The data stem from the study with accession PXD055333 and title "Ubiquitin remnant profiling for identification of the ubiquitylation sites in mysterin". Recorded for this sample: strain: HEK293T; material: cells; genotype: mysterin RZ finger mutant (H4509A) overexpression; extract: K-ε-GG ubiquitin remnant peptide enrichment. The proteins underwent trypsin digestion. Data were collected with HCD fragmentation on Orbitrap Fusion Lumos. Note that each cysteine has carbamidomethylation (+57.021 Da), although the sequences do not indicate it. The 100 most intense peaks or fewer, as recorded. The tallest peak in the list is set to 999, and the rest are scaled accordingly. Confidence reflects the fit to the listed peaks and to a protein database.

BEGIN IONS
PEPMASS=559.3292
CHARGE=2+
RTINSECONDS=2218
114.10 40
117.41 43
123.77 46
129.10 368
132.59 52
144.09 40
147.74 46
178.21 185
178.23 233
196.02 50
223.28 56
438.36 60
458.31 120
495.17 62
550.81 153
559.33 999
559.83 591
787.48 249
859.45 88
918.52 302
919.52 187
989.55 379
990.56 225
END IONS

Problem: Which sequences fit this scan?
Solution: KAMSK[GG]LGLR
Confidence: 99%

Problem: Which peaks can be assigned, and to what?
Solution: 458.31 -> y4, 550.81 -> p-NH3^2, 559.33 -> p^2, 559.83 -> p^2+i, 787.48 -> y6, 918.52 -> y7, 919.52 -> y7+i, 989.55 -> y8, 990.56 -> y8+i

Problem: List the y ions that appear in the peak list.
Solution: y4, y6, y7 and y8.

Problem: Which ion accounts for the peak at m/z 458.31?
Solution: Peak at m/z 458.31, assigned y4: the last 4 residues (LGLR), charge 1+.

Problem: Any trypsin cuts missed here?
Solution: 1, located after K1.

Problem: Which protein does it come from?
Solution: Nascent polypeptide-associated complex subunit alpha (NACA, Q13765), residues 78 to 86 (shared; other genes: 1).